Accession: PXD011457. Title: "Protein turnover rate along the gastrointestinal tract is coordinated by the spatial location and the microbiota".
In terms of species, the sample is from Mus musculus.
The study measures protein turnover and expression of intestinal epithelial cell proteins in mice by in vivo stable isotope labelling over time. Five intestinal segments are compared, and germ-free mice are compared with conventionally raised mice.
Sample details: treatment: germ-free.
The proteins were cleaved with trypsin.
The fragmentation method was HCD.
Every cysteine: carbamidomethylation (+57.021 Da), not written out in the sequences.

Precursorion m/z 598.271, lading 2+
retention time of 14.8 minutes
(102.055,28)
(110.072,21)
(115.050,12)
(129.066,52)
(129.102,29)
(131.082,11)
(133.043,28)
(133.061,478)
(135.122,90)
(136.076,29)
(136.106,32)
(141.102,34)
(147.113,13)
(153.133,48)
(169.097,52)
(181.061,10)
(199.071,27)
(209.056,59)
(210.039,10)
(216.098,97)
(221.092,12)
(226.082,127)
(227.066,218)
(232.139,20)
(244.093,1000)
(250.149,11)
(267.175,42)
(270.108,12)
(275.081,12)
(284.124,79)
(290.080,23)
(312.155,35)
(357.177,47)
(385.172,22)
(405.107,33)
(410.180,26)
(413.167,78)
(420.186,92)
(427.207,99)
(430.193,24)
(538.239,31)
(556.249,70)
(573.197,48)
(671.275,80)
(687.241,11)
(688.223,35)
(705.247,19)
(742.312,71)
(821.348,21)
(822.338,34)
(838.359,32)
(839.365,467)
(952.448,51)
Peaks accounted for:
ion	m/z
y1+	153.133
y2+	267.175
y3+	427.207
y4+	556.249
y5+	671.275
y6+	742.312
y7+	839.365
y7++	420.186
y8+	952.448
b2+	244.093
b3+	357.177
y1-H2O+	135.122
y1-NH3+	136.106
y2-NH3+	250.149
y3-NH3+	410.180
y4-H2O+	538.239
y7-H2O+	821.348
y7-NH3+	822.338
b2-H2O+	226.082
b2-NH3+	227.066
a2+	216.098
internal PA-CO	141.102
internal PA	169.097
internal CN	275.081
internal PAD	284.124
internal EC	290.080
internal DEC	405.107
internal PADE	413.167
internal PADEC	573.197
internal PADECN	687.241
E immonium	102.055
C(cam) immonium	133.043
Best match: DQLPADECNK[+6.0201] - 0.99
Mods: a heavy SILAC label on K10
Elemental formula: C41[13C]6H76N14O20S
Theoretical neutral mass: 1194.5282 Da
Cleavages seen: 8 of 9
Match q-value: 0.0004
Source protein: Stress-70 protein, mitochondrial (Hspa9, P38647)
Organism: Mus musculus
Order not fixed by the main ion series: D1-Q2